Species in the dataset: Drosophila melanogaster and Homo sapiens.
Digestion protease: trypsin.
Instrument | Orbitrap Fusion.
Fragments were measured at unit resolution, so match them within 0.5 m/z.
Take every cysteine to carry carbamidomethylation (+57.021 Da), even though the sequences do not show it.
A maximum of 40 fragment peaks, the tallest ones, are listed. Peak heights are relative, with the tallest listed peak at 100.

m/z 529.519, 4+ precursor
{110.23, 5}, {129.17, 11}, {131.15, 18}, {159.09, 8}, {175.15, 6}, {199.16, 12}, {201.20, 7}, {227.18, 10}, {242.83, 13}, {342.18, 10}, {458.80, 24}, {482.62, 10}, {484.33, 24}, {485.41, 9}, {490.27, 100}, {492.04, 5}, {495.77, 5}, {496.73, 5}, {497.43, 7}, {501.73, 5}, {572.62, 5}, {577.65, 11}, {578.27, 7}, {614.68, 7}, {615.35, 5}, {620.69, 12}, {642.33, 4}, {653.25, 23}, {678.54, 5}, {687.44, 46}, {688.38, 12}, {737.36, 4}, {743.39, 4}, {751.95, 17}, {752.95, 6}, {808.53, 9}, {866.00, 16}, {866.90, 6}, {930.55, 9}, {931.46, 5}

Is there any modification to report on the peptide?
Nope.

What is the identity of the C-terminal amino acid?
Arginine [R].

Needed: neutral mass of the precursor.
2114.047 Da, calculated as (m/z − 1.00728) × 4.

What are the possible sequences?
SAPEDIEPGREQQGHPVIR
Certainty: 99%

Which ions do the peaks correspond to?
* 110.23 = immonium H
* 131.15 = a2+
* 159.09 = b2+
* 175.15 = y1+
* 242.83 = y4++
* 458.80 = y12+++
* 484.33 = y4+
* 485.41 = y4+ iso1
* 501.73 = y13+++
* 620.69 = y16+++
* 653.25 = y17+++
* 687.44 = y12++
* 751.95 = y13++
* 808.53 = y14++
* 866.00 = y15++
* 930.55 = y16++

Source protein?
Cleavage stimulation factor subunit 1 (CstF50, Q9V9V0, Drosophila melanogaster), residues 142 to 160.

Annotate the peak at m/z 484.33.
The ion at m/z 484.33 is y4+, corresponding to the last 4 residues (PVIR), charge 1+.

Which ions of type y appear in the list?
y1, y4, y12, y13, y14, y15, y16 and y17.